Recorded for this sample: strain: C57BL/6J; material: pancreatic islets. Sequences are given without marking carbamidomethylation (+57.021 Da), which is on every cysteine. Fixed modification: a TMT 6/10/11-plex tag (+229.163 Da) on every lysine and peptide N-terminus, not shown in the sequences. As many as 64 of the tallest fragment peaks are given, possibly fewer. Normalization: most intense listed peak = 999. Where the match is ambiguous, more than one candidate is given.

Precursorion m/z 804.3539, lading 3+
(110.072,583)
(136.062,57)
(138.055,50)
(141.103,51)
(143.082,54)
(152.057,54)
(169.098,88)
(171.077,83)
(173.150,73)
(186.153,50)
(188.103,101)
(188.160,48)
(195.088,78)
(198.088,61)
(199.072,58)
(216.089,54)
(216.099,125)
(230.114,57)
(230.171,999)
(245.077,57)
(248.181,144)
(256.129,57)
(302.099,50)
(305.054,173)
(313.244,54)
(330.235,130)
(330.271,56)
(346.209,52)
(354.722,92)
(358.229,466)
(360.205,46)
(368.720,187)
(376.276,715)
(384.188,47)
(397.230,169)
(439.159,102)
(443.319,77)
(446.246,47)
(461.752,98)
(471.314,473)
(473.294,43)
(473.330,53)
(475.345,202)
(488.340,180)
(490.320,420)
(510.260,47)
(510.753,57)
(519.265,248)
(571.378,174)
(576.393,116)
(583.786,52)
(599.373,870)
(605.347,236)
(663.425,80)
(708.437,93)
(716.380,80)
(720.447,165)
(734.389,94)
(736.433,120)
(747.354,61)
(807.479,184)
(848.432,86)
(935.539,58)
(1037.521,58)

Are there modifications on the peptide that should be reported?
Yes, this peptide carries phosphorylation on S10.

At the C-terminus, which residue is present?
Lysine [K].

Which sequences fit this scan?
QLQHGEDEDS[Phospho]DNEDNK
ID confidence: 99%
Next best: none found

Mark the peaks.
- whole tag, 230.171
- b3, 599.373
- y1, 376.276
- imm(H), 110.072
- b2, 471.314
- b1, 358.229
- y2, 490.320
- b7²⁺, 519.265
- y3, 605.347
- b4²⁺, 368.720
- a3, 571.378
- b5²⁺, 397.230
- a1, 330.235
- b4, 736.433
- int HGED, 439.159
- b6²⁺, 461.752
- y4, 734.389
- a4, 708.437
- y5, 848.432
- y4-H2O, 716.380
- int HG, 195.088
- a2, 443.319
- b7, 1037.521
- int ED, 245.077
- b7-NH3²⁺, 510.753
- b8²⁺, 583.786
- int GED, 302.099
- b7-H2O²⁺, 510.260
- b4-NH3²⁺, 360.205
- y2-NH3, 473.294

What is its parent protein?
Myb-binding protein 1A (Mybbp1a, Q7TPV4), residues 713 to 728.

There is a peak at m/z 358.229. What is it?
Assignment for m/z 358.229: b1, i.e. the first residue (Q), charge 1+.

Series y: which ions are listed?
y1, y2, y3, y4 and y5.